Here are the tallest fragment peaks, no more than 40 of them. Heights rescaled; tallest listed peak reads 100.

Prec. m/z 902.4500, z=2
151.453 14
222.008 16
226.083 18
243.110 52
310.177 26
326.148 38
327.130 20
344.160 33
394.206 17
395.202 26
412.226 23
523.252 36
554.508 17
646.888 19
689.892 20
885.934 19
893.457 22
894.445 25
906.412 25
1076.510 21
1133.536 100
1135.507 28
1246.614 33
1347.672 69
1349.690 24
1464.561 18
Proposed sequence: QNTITIGGLYNGFDYK
How sure: 0.99
PTMs: none | Formula: C82H122N20O26 | Share of listed intensity explained: 60% | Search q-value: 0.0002 | Organism: Aspergillus oryzae | Stretches of unproven order: Q1-N2, G8-L9, Y10-D14, Y15-K16
Fragment ions:
151.453 14 unassigned
222.008 16 unassigned
226.083 18 b2-17
243.110 52 b2
310.177 26 y2
326.148 38 b3-18
327.130 20 b3-17
344.160 33 b3
394.206 17 unassigned
395.202 26 unassigned
412.226 23 unassigned
523.252 36 unassigned
554.508 17 unassigned
646.888 19 unassigned
689.892 20 unassigned
885.934 19 unassigned
893.457 22 precursor-18(2+)
894.445 25 unassigned
906.412 25 y7
1076.510 21 y9
1133.536 100 y10
1135.507 28 unassigned
1246.614 33 y11
1347.672 69 y12
1349.690 24 unassigned
1464.561 18 unassigned

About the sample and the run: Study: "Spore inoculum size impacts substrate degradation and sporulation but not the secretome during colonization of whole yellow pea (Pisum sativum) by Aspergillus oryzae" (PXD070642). The study covers Lathyrus oleraceus and Aspergillus oryzae RIB40. Aqueous extracts of colonized peas; SDC lysis, TCEP/CAA reduction-alkylation, Lys-C/trypsin digestion, C18 cleanup; nanoLC C18 85 min gradient, Orbitrap Exploris 480 DDA HCD, technical triplicates. The proteins had been digested by trypsin. Instrument used: Orbitrap Exploris 480.